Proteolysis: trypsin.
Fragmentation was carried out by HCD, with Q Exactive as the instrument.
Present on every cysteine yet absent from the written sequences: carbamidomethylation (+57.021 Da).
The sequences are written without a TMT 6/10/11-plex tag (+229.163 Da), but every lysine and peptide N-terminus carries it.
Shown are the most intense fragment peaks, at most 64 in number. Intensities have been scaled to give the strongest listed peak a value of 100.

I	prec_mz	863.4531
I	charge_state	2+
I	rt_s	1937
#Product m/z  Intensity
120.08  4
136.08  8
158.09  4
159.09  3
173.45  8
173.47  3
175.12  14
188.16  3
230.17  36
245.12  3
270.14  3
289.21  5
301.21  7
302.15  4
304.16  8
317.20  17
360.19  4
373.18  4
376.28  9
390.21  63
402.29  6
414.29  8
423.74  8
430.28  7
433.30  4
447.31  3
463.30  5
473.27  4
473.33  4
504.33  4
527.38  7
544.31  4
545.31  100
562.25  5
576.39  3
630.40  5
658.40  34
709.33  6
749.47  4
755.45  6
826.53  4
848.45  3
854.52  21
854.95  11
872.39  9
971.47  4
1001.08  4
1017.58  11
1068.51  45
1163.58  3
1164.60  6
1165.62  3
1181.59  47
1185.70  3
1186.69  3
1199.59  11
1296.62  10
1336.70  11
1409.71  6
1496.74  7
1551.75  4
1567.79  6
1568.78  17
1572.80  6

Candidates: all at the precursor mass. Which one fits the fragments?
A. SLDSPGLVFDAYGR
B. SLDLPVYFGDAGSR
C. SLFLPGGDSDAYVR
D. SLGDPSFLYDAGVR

B, that is, SLDLPVYFGDAGSR.

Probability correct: 99%
Fragment annotation:
y_1+ 175.12
y_4+ 390.21
y_6+ 562.25
y_7+ 709.33
y_8+ 872.39
y_10+ 1068.51
y_11+ 1181.59
y_12+ 1296.62
y_13+ 1409.71
b_1+ 317.20
b_2+ 430.28
b_3+ 545.31
b_4+ 658.40
b_5+ 755.45
b_6+ 854.52
b_7+ 1017.58
b_10+ 1336.70
y_1-NH3+ 158.09
y_2-NH3+ 245.12
y_3-NH3+ 302.15
y_4-NH3+ 373.18
y_11-H2O+ 1163.58
a_1+ 289.21
a_2+ 402.29
a_4+ 630.40
a_6+ 826.53
p-NH3++ 854.95
internal-PVY 360.19
imm. F 120.08
imm. Y 136.08
whole tag 230.17